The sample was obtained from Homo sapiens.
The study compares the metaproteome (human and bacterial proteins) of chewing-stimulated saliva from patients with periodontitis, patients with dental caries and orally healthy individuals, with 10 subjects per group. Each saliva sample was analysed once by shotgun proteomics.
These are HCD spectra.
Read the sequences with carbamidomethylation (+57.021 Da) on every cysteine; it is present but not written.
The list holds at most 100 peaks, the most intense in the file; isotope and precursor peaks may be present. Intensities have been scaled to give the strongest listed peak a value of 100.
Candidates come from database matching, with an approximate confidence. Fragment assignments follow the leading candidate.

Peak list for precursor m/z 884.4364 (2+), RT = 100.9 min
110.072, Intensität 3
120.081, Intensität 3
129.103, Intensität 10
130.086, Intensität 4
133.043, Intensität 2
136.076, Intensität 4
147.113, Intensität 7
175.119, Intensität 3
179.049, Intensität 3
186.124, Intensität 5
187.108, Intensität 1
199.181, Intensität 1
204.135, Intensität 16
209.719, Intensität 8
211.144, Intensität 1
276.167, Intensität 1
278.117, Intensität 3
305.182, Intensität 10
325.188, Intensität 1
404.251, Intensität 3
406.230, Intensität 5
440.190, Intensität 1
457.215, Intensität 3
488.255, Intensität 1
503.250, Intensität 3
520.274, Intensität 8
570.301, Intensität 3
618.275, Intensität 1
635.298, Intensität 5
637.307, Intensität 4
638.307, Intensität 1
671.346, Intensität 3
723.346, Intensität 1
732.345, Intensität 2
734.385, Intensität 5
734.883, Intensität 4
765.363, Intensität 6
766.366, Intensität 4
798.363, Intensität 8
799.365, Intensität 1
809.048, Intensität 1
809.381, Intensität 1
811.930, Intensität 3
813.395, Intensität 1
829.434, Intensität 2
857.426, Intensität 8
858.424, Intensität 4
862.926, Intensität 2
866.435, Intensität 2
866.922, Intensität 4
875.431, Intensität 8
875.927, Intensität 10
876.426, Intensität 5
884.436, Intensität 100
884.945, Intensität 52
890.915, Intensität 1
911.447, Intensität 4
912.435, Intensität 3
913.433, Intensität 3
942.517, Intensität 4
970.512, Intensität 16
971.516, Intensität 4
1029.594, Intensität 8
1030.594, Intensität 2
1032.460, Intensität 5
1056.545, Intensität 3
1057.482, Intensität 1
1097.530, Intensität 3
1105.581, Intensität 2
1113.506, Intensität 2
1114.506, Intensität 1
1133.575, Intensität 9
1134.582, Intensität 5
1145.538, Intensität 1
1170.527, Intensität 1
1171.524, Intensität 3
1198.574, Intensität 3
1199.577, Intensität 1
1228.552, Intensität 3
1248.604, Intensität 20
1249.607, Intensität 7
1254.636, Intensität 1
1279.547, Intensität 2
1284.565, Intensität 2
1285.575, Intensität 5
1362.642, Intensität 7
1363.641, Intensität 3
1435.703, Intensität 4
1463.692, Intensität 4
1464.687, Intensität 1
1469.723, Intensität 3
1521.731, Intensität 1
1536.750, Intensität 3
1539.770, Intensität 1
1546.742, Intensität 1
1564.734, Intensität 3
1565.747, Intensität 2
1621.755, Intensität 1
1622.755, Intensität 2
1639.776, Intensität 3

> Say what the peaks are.
147.113: y1 +K | 204.135: y2 +G | 305.182: y3 +T | 406.230: y4 +T | 520.274: y5 +N | 635.298: y6 +D | 798.363: y7 +Y | 911.447: y8 +L | 1097.530: y9 +W | 1198.574: y10 +T | 734.385: y12^2+ +RI | 457.215: b4 | 570.301: b5 +I | 671.346: b6 +T | 857.426: b7 +W | 970.512: b8 +L | 1133.575: b9 +Y | 1248.604: b10 +D | 1362.642: b11 +N | 1463.692: b12 +T | 732.345: b12^2+ | 1564.734: b13 +T | 1621.755: b14 +G | 129.103: y1-18 | 130.086: y1-17 | 186.124: y2-18 | 187.108: y2-17 | 503.250: y5-17 | 618.275: y6-17 | 440.190: b4-17 | 723.346: b12-18^2+ | 1546.742: b13-18 | 829.434: a7 | 942.517: a8 | 1105.581: a9 | 1435.703: a12 | 1536.750: a13 | 875.431: prec-18^2+ | 875.927: prec-17^2+ | 884.436: prec^2+ | 136.076: imm. Y | 734.883: y12^2+ iso1 | 799.365: y7 iso1 | 858.424: b7 iso1 | 876.426: prec-17^2+ iso1 | 884.945: prec^2+ iso1 | 971.516: b8 iso1 | 1134.582: b9 iso1 | 1199.577: y10 iso1 | 1249.607: b10 iso1 | 1363.641: b11 iso1 | 1464.687: b12 iso1 | 1565.747: b13 iso1 | 1622.755: b14 iso1

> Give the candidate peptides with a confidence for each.
NADRITWLYDNTTGK [firm]

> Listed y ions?
y1, y2, y3, y4, y5, y6, y7, y8, y9, y10 and y12.

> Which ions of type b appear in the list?
b4, b5, b6, b7, b8, b9, b10, b11, b12, b13 and b14.

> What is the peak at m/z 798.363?
At m/z 798.363: y7, corresponding to the last 7 residues (YDNTTGK), charge 1+.